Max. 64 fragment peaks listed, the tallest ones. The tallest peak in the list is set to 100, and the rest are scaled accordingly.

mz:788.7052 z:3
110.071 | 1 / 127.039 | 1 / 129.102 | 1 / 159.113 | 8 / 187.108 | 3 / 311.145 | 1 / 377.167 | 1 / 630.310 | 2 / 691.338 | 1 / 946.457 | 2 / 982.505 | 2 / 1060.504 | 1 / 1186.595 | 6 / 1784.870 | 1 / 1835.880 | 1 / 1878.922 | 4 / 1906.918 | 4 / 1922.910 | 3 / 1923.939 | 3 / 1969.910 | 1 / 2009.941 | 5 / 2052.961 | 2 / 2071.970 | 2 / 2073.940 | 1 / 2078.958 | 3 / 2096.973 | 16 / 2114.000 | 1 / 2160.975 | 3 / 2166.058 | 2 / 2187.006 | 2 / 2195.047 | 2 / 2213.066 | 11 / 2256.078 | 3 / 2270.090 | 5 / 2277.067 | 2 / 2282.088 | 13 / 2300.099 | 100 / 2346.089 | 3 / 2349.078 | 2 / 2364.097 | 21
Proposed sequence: SVSSSSYRRM[+15.9949]FGGPGTASRPSSS (0.90)
Calculated monoisotopic mass: 2363.0924 Da
Precursor mass error: +0.6 ppm
Bond coverage: 6 of 22
Source protein: Vimentin (VIM, P08670)
Taxon: Homo sapiens
Precursor neutral mass: 2363.094 Da
Residues whose order the peaks leave open: S3-F11, P14-T16, A17-R19, P20-S23
Assignments: 2364.097 prec | 2213.066 y22-CH4SO | 159.113 a2 | 1923.939 b19-CH4SO | 2160.975 y21-NH3 | 187.108 b2 | 2277.067 y22 | 2195.047 b22-CH4SO | 946.457 y10 | 2114.000 y21-CH4SO | 2073.940 y20-NH3 | 1060.504 y12 | 377.167 y4 | 691.338 y7

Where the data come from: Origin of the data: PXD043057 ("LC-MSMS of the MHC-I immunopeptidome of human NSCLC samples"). Taxonomy: Homo sapiens. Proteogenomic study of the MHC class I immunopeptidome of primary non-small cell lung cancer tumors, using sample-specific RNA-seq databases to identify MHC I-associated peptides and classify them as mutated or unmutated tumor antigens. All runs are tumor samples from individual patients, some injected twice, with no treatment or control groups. Note that the peptides were measured with no protease digestion. Instrument: orbitrap.